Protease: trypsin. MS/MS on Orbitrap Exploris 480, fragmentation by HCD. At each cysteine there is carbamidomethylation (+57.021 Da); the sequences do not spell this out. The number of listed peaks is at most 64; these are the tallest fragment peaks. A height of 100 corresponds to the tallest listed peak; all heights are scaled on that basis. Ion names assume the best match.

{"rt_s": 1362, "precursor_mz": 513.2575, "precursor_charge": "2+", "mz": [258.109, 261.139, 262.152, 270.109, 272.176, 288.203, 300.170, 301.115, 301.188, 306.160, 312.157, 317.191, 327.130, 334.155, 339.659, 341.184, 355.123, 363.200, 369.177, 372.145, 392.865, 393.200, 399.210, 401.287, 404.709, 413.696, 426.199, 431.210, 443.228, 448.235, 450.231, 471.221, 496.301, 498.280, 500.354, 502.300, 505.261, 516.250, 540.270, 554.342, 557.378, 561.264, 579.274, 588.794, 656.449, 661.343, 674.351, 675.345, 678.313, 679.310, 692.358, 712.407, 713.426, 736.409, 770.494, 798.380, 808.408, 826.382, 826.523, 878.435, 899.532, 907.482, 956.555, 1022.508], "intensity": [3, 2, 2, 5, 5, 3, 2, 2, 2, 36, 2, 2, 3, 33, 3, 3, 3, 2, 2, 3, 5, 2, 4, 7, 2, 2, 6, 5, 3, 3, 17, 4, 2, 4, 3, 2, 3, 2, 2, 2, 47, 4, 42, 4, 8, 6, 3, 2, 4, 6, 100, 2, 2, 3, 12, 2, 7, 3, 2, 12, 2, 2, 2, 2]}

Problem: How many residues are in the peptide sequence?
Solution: 8 residues long.

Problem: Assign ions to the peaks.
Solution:
| m/z | ion |
|---|---|
| 692.358 | y6 |
| 579.274 | y5 |
| 306.160 | a2 |
| 334.155 | b2 |
| 450.231 | y4 |
| 878.435 | y7 |
| 272.176 | internal-WI-CO |
| 431.210 | y7-NH3++ |
| 561.264 | y5-H2O |
| 674.351 | y6-H2O |
| 363.200 | y3 |
| 300.170 | internal-WI |

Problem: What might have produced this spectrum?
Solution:
  FWIESSTR [99%]
Probably mixed in: EAYPGDVFYVHSR, charge 3, m/z 513.91; its peaks: y2 262.152, y3 399.210, y4 498.280, y5 661.343, y6 808.408, y7 907.482, y8 1022.508